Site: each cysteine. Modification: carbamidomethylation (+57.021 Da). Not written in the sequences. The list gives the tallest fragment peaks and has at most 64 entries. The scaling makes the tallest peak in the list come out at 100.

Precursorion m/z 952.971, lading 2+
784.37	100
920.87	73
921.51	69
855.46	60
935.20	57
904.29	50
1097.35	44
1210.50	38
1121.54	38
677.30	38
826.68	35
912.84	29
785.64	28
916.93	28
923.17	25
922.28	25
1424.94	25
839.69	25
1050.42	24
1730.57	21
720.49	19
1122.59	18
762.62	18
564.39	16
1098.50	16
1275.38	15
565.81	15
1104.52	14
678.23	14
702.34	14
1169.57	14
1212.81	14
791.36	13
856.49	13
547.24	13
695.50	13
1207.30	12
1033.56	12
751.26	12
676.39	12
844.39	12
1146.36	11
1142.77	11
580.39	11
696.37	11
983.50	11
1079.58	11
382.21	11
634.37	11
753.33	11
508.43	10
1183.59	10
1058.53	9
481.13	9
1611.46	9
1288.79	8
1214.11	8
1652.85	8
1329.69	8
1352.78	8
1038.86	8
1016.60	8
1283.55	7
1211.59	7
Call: (+26.02)-QYYTLLNQAPDM(+15.99)LHR [85%] or something else [15%]
Mods: an acetaldehyde adduct on the N-terminus and oxidation on M12 | Calculated monoisotopic mass: 1903.9251 Da | Backbone bonds with an ion: 7 of 14 | Organism: Homo sapiens | Neutral mass: 1903.927 Da | Stretches of unproven order: Q1-Y3, T4-L5, P10-H14
Marked peaks:
784.37	100 = y6
920.87	73 = ?
921.51	69 = ?
855.46	60 = y7
935.20	57 = ?
904.29	50 = b7-18
1097.35	44 = y9
1210.50	38 = y10
1121.54	38 = b9
677.30	38 = b5-18
826.68	35 = ?
912.84	29 = ?
785.64	28 = ?
916.93	28 = ?
923.17	25 = ?
922.28	25 = ?
1424.94	25 = ?
839.69	25 = ?
1050.42	24 = b8
1730.57	21 = b14
720.49	19 = ?
1122.59	18 = b9+i
762.62	18 = ?
564.39	16 = ?
1098.50	16 = y9+i
1275.38	15 = ?
565.81	15 = ?
1104.52	14 = b9-17
678.23	14 = ?
702.34	14 = ?
1169.57	14 = ?
1212.81	14 = ?
791.36	13 = b6-17
856.49	13 = y7+i
547.24	13 = ?
695.50	13 = ?
1207.30	12 = ?
1033.56	12 = b8-17
751.26	12 = ?
676.39	12 = ?
844.39	12 = ?
1146.36	11 = ?
1142.77	11 = ?
580.39	11 = ?
696.37	11 = ?
983.50	11 = y8
1079.58	11 = ?
382.21	11 = ?
634.37	11 = ?
753.33	11 = ?
508.43	10 = ?
1183.59	10 = ?
1058.53	9 = ?
481.13	9 = b3
1611.46	9 = ?
1288.79	8 = ?
1214.11	8 = ?
1652.85	8 = ?
1329.69	8 = ?
1352.78	8 = ?
1038.86	8 = ?
1016.60	8 = ?
1283.55	7 = ?
1211.59	7 = y10+i

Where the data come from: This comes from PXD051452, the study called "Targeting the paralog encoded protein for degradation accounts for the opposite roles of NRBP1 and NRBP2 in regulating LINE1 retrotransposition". Derived from Homo sapiens. Sample details: strain: MCF-7; material: cells; extract: immunoprecipitate, in-gel trypsin digest. Digested with trypsin. The fragment scans are low resolution (about ±0.5 m/z).